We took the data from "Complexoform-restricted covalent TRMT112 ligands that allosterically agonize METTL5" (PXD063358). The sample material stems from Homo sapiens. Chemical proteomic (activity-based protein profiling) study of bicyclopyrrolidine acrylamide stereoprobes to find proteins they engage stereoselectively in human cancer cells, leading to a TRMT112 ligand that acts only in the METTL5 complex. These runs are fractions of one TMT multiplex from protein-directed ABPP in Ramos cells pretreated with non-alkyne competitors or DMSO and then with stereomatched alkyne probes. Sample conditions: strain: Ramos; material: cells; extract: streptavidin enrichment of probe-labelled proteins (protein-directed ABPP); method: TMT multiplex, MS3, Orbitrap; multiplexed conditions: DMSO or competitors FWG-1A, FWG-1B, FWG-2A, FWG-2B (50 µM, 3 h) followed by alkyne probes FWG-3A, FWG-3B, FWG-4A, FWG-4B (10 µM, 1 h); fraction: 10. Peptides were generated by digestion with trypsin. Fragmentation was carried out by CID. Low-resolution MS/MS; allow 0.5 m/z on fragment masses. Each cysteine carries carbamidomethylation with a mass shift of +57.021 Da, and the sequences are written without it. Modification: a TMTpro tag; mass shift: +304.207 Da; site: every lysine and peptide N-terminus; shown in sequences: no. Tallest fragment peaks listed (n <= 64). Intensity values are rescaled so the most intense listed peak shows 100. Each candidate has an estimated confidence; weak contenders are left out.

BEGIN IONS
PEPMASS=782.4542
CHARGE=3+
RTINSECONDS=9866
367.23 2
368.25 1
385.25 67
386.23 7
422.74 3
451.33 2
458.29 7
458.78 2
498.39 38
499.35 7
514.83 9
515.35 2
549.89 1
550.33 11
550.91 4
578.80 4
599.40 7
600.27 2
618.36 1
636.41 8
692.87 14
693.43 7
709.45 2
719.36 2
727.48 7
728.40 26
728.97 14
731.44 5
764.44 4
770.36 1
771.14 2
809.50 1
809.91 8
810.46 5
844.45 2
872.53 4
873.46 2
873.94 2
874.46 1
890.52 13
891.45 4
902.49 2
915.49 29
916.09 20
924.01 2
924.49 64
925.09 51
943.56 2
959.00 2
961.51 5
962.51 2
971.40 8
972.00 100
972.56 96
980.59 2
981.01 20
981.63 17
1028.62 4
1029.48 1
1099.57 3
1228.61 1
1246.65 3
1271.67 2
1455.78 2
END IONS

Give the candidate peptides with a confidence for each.
GQGAILALAGDLAYQTLPLR
Match probability: 99%
Lower-ranked matches: none

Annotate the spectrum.
385.25 y3 | 386.23 y3 13C | 498.39 y4 | 499.35 y4 13C | 514.83 b8++ | 550.33 b9++ | 578.80 b10++ | 599.40 y5 | 618.36 b4 | 636.41 b11++ | 692.87 b12++ | 727.48 y6 | 728.40 b13++ | 731.44 b5 | 809.91 b14++ | 844.45 b6 | 872.53 y7-H2O | 873.46 y7-H2O 13C | 873.94 b15++ | 890.52 y7 | 891.45 y7 13C | 915.49 b7 or b16-H2O++ | 924.49 b16++ | 943.56 y8-H2O | 961.51 y8 | 962.51 y8 13C | 972.00 b17-H2O++ | 981.01 b17++ | 1028.62 b8 | 1029.48 b8 13C | 1099.57 b9 | 1246.65 y11 | 1455.78 b13

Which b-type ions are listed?
b4, b5, b6, b8, b9, b10, b11, b12, b13, b14, b15, b16 and b17.